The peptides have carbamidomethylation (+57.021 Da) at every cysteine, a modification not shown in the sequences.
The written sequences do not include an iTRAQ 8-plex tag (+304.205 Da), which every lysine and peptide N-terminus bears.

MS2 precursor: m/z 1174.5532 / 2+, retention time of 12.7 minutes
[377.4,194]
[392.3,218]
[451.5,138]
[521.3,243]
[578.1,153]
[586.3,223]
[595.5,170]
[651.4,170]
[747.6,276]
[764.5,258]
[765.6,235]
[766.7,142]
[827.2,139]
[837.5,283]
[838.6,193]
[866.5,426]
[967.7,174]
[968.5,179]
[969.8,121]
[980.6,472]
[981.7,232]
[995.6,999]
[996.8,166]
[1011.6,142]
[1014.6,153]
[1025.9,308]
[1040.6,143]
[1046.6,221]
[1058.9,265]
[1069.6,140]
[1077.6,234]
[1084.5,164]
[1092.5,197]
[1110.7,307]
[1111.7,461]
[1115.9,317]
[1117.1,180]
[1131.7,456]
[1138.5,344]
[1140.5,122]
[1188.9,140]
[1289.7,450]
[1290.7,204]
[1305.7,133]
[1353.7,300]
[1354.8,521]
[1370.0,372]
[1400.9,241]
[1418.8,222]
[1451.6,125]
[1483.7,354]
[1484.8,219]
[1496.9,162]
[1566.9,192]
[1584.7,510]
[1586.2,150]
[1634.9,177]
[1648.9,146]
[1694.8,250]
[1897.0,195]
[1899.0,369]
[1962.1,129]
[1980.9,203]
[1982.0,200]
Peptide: SEESEEPM[+15.9949]ETDQNAK (confident)
Modifications: oxidation on M8
Calculated mass: 2347.0947 Da
Precursor mass error: -1.2 ppm
Explained intensity: 28%
Bond coverage: 8 of 14
Protein: Heat shock 70 kDa protein 4 (Hspa4, O88600)
Observed mass: 2347.092 Da
Residues the ladder does not order: E3-E5, M8-E9, T10-D11, Q12-A14
Peak identities:
[377.4,194] none
[392.3,218] b1
[451.5,138] y1
[521.3,243] b2
[578.1,153] none
[586.3,223] none
[595.5,170] none
[651.4,170] none
[747.6,276] y4-17
[764.5,258] y4
[765.6,235] none
[766.7,142] none
[827.2,139] none
[837.5,283] none
[838.6,193] none
[866.5,426] b5
[967.7,174] none
[968.5,179] none
[969.8,121] none
[980.6,472] y6
[981.7,232] y6+i
[995.6,999] b6
[996.8,166] none
[1011.6,142] none
[1014.6,153] none
[1025.9,308] none
[1040.6,143] none
[1046.6,221] none
[1058.9,265] none
[1069.6,140] none
[1077.6,234] none
[1084.5,164] none
[1092.5,197] b7
[1110.7,307] none
[1111.7,461] none
[1115.9,317] none
[1117.1,180] none
[1131.7,456] none
[1138.5,344] none
[1140.5,122] none
[1188.9,140] none
[1289.7,450] none
[1290.7,204] none
[1305.7,133] none
[1353.7,300] y9
[1354.8,521] none
[1370.0,372] none
[1400.9,241] none
[1418.8,222] none
[1451.6,125] none
[1483.7,354] none
[1484.8,219] none
[1496.9,162] none
[1566.9,192] none
[1584.7,510] b11
[1586.2,150] none
[1634.9,177] none
[1648.9,146] none
[1694.8,250] b12-18
[1897.0,195] none
[1899.0,369] none
[1962.1,129] none
[1980.9,203] none
[1982.0,200] none

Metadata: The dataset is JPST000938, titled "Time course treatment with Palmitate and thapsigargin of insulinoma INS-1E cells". Species sampled: Rattus rattus. Sample conditions: material: INS-1E insulinoma cells; strain: INS-1E. Digestion of the proteins employed trypsin. For these measurements the instrument was LTQ Orbitrap Velos and fragmentation was done by CID. Low-resolution MS/MS; allow 0.5 m/z on fragment masses.